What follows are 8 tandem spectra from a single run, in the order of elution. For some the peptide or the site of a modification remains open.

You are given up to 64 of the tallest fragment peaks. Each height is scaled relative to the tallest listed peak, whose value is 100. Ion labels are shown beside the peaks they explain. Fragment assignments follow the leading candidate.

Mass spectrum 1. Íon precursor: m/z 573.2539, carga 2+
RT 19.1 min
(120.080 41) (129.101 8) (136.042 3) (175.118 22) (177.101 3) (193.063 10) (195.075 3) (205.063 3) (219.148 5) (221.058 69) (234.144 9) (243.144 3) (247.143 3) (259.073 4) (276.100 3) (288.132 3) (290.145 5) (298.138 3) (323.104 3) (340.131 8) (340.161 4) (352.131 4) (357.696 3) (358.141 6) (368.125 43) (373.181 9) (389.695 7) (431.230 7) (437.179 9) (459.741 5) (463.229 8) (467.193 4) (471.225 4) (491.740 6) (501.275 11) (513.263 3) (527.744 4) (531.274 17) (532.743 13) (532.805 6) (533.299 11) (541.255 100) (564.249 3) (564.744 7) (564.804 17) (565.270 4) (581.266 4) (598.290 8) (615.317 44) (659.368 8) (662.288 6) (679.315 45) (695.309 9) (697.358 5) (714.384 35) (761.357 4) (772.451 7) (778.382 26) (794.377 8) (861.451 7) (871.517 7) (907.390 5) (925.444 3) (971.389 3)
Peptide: no confident match

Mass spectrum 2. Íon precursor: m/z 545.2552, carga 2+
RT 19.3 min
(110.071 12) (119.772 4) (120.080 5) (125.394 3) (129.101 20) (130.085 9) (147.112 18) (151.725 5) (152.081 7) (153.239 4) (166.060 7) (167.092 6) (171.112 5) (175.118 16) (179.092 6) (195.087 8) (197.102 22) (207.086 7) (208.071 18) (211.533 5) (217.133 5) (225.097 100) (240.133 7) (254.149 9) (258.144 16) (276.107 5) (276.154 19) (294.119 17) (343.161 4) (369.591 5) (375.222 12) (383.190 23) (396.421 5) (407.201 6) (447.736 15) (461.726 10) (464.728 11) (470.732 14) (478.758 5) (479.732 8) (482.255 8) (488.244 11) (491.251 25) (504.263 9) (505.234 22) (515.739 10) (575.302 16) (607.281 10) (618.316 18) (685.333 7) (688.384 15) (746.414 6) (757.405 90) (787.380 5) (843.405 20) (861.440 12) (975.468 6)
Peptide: no peptide assigned
Seems to contain ions of: INDKLSQDR (2+, m/z 544.78): 175.118: y1; 343.161: b3; 505.234: y4; 618.316: y5; 746.414: y6; 861.440: y7

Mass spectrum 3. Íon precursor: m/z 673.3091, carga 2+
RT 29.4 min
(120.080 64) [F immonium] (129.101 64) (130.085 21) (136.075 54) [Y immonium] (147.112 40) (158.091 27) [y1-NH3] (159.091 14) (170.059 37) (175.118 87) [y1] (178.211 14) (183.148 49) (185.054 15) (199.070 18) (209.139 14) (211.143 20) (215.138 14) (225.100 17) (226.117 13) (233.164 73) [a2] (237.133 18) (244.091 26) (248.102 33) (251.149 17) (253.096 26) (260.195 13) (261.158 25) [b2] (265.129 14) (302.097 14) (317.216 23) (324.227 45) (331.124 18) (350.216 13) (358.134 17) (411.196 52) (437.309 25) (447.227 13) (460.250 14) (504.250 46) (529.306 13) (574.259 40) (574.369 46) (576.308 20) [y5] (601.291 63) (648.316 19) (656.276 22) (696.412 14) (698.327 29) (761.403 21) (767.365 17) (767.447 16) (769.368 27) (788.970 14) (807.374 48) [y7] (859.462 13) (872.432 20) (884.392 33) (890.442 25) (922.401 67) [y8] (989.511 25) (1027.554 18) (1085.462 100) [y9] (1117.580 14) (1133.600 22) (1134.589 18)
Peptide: FIYDC(cam)ANVSTR
Estimated confidence: 85%
Formula: C58H88N16O19S | Precursor error: -7.1 ppm | Cleavages seen: 5 of 10

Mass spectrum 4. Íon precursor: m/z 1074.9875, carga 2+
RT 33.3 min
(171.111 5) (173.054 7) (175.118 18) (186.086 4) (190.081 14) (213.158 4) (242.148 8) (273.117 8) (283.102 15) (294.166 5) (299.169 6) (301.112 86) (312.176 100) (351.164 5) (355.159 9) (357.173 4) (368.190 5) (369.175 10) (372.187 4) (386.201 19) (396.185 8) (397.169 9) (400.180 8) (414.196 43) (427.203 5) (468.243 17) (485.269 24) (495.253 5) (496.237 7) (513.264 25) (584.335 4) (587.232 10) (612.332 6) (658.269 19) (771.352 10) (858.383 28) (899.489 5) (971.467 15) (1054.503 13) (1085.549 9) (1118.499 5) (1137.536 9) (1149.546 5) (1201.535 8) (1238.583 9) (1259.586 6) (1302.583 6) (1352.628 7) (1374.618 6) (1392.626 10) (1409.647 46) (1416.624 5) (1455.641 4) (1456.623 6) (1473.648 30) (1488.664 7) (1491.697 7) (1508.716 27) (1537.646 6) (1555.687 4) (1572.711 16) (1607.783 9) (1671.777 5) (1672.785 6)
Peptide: no peptide assigned

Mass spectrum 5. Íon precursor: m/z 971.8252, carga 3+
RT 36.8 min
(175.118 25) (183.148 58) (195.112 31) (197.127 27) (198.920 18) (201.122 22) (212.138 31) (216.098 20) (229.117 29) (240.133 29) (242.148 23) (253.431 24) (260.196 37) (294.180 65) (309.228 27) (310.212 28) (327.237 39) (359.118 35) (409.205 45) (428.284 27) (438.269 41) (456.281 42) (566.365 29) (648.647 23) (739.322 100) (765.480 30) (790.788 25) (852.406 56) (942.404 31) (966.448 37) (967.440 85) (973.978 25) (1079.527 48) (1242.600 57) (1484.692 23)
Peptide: unassigned

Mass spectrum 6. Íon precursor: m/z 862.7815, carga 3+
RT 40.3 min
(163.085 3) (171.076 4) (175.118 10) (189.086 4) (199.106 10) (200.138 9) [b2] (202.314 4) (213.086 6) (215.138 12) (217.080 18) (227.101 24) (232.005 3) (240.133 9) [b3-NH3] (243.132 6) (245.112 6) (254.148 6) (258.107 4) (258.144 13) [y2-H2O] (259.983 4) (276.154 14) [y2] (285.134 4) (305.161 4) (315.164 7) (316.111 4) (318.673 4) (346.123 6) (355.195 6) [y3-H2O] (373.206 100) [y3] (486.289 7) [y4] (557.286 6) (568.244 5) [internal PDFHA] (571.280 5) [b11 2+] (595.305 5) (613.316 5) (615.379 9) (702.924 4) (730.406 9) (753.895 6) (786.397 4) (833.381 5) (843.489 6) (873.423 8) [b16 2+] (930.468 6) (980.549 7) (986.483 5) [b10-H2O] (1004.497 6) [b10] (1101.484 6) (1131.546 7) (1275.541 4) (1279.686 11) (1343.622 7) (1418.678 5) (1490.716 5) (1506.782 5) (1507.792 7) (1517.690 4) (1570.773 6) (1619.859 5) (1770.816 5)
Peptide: AKGTLSSPDFHAYLQELELIPEK
Estimated confidence: 90%
Formula: C118H184N28O37 | Precursor error: -5.8 ppm | Cleavages seen: 7 of 22
Probable co-eluting peptide: TDEASGQTIISGM(ox)GELHLDILVDR (3+, m/z 862.76): 175.118: y1; 217.080: b2; 346.123: b3; 615.379: y5; 730.406: y6; 843.489: y7; 980.549: y8; 1279.686: y11; 1570.773: y14

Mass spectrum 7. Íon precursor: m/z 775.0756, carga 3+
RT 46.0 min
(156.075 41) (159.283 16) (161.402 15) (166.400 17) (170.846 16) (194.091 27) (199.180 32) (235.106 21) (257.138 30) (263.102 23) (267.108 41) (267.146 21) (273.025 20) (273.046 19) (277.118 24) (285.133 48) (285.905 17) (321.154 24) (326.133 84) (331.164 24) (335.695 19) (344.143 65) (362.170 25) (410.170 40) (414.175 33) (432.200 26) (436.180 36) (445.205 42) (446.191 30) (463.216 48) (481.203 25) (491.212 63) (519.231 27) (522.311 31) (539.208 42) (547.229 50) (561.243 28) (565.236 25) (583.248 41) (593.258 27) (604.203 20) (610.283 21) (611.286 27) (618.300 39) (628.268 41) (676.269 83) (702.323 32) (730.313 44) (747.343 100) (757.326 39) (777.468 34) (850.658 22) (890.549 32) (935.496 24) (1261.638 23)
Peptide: unknown

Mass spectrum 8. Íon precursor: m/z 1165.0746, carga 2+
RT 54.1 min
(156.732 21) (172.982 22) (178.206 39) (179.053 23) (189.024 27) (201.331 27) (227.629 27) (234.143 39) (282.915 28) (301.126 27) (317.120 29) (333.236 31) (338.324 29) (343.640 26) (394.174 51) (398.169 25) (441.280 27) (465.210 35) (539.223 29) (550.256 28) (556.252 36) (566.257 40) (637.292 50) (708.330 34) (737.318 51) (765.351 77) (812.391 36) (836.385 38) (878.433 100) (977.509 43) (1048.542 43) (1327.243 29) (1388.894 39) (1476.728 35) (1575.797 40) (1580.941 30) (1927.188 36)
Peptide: unknown

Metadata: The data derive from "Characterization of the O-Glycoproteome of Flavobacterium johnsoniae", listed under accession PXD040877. Organism of origin: Flavobacterium johnsoniae UW101. Recorded for this sample: strain: UW101; material: soluble fraction; extract: SDS-PAGE gel bands, trypsin digest. Digestion protease: trypsin. These spectra were measured on Orbitrap Fusion Lumos.